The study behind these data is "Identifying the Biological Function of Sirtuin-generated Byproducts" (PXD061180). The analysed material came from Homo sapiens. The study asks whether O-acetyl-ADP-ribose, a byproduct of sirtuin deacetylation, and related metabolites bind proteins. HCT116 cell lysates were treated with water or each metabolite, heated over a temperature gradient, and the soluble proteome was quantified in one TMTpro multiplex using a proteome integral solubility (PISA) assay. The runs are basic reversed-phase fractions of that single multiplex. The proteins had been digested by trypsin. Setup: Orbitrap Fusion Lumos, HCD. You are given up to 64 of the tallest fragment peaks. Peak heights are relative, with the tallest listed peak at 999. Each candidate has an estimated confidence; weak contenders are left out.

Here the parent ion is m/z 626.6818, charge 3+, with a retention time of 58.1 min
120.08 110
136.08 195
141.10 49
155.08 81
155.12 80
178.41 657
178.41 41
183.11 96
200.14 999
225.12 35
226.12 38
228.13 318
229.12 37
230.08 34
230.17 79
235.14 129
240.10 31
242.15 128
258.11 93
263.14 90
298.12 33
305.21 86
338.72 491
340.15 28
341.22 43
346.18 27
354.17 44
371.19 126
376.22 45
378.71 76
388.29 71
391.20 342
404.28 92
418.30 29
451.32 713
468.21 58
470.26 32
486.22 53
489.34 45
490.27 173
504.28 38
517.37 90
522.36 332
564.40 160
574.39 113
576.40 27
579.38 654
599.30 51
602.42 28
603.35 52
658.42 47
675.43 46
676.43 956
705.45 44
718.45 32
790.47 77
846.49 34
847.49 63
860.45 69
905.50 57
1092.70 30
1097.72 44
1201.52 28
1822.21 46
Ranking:
- NIYVLQELDNPGAK(+304.21) [almost certain]
PTMs: a TMTpro tag on K14
Elemental formula: C78[13C]7H137N19[15N]2O26
Theoretical neutral mass: 1877.0219 Da
Precursor error: +0.9 ppm
Intensity explained: 73%
Peak annotations:
- 200.14: a2
- 676.43: y4
- 451.32: y1
- 579.38: y3
- 338.72: y4(2+)
- 391.20: b3
- 522.36: y2
- 228.13: b2
- 136.08: imm Y
- 490.27: b4
- 235.14: internal-YV-CO
- 242.15: internal-LQ
- 371.19: internal-LQE
- 258.11: internal-QE
- 263.14: internal-YV
- 305.21: cleaved tag
- 155.08: internal-PG
- 790.47: y5
- 860.45: b7
- 905.50: y6
- 486.22: internal-QELD
- 603.35: b5
- 658.42: y4-H2O
- 376.22: internal-IYV
- 341.22: internal-VLQ
- 226.12: internal-PGA
- 504.28: internal-YVLQ
- 229.12: internal-LD
- 230.08: internal-DN
- 470.26: internal-VLQE
- 240.10: internal-QE-H2O